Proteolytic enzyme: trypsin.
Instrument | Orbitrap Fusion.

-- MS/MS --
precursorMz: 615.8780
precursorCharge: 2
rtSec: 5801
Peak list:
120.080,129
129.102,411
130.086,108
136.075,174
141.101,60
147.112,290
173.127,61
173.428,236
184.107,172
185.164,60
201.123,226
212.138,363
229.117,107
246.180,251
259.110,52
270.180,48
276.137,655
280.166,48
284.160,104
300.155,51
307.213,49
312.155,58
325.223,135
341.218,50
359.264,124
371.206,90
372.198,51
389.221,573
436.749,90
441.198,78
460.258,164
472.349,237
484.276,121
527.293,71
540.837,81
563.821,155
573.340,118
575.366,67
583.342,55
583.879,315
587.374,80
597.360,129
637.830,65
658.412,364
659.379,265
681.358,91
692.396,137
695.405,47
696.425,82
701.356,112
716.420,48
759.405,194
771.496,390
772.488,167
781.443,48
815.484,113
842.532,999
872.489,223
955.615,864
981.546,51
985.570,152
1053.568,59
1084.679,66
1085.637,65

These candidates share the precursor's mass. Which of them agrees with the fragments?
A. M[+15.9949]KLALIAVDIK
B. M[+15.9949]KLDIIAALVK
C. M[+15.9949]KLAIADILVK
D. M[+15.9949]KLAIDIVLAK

Answer: C
The matched b and y ions number 9 for A, 10 for B, 17 for C and 9 for D.

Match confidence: 99%
Peak identities:
129.102 → y1-H2O
130.086 → y1-NH3
147.112 → y1
201.123 → int DI-CO
212.138 → b2-CH4SO
229.117 → int DI
246.180 → y2
259.110 → b2-NH3
276.137 → b2
300.155 → int IAD
325.223 → b3-CH4SO
359.264 → y3
372.198 → b3-NH3
389.221 → b3
436.749 → b8^2+
460.258 → b4
472.349 → y4
573.340 → b5
583.879 → precursor-CH4SO^2+
587.374 → y5
658.412 → y6
695.405 → b7-CH4SO
759.405 → b7
771.496 → y7
842.532 → y8
872.489 → b8
955.615 → y9
985.570 → b9